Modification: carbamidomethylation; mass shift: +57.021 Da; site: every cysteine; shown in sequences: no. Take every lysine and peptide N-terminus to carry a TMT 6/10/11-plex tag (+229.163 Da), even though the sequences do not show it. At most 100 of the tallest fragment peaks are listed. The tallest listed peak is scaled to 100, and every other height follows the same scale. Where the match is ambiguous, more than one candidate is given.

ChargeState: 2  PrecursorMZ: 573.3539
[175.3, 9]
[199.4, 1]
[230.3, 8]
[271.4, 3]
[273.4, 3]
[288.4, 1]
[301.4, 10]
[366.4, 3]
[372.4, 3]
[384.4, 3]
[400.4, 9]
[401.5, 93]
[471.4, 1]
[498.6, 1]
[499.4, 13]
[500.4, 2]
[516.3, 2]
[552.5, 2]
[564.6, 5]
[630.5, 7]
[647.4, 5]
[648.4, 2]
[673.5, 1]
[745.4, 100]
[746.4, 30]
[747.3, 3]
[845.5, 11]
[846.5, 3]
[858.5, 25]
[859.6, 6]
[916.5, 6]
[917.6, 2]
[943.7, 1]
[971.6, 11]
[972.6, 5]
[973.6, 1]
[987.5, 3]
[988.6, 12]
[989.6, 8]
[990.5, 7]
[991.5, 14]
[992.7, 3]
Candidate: AVVMDLLR
Estimated probability: 90%
Could also be: nothing close
Mods: only the fixed ones | Calculated mass: 1144.6841 Da | Precursor mass error: +8.0 ppm | Explained intensity: 73% | Backbone bonds with an ion: 6 of 7 | Order not fixed by the main ion series: M4-D5
Peaks accounted for: 745.4 -> b5 | 401.5 -> y3 | 858.5 -> b6 | 499.4 -> b3 | 971.6 -> b7 | 845.5 -> y7 | 301.4 -> b1 | 400.4 -> b2 | 175.3 -> y1 | 859.6 -> b6 M+1 | 647.4 -> y5 | 564.6 -> precursor-H2O^2 | 972.6 -> b7 M+1 | 273.4 -> a1 | 271.4 -> y2-NH3 | 846.5 -> y7 M+1 | 384.4 -> y3-NH3 | 372.4 -> a2 | 500.4 -> b3 M+1 | 648.4 -> y5 M+1 | 471.4 -> a3

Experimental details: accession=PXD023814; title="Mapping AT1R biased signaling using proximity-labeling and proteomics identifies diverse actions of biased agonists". The sample originates from Homo sapiens. Sample details: material: cells (streptavidin-enriched proximity-labeled proteins); genotype: doxycycline-inducible AT1R-APEX overexpression; extract: biotin-streptavidin enrichment; method: TMT multiplexed labeling, Orbitrap. The sample was digested using trypsin. Tandem mass spectra were obtained by CID. Expect fragment mass errors of up to 0.5 m/z.